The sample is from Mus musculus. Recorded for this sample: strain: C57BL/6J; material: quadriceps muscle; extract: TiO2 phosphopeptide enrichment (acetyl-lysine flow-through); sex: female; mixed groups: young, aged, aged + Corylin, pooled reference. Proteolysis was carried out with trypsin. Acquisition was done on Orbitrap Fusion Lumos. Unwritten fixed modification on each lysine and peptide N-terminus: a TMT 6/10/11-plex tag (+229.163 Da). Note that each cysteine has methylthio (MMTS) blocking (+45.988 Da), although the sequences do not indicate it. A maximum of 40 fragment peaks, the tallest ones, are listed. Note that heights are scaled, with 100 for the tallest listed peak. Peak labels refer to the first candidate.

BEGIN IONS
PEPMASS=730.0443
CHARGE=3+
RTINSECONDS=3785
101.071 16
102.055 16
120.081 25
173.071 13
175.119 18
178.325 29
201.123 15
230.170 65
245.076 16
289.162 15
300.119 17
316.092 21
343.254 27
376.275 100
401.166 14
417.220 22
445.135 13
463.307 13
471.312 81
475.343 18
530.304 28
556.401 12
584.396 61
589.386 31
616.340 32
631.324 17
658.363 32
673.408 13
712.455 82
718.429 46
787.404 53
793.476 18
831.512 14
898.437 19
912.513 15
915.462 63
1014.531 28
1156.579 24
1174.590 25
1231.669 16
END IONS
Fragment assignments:
  175.12 y1
  289.16 y2
  417.22 y3
  530.30 y4
  658.36 y5
  787.40 y6
  915.46 y7
  1014.53 y8
  343.25 b1
  471.31 b2
  584.40 b3
  712.46 b4
  1174.59 b7
  898.44 y7-NH3
  912.51 b5-H2O
  1156.58 b7-H2O
  556.40 a3
  245.08 internal-DE
  101.07 Imm-Q
  102.06 Imm-E
  230.17 intact tag
Rank 1: IQIQW[+31.9898]DEVQEQLQNR, 0.85
Molecular formula: C91[13C]4H151N26[15N]O32; Monoisotopic mass: 2187.1123 Da; Precursor error: -0.6 ppm; Bonds covered: 12 of 14; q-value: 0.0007; Protein: Dystrophin (Dmd, P11531); Organism: Mus musculus; Observed mass: 2187.111 Da; Residues the ladder does not order: W5-E7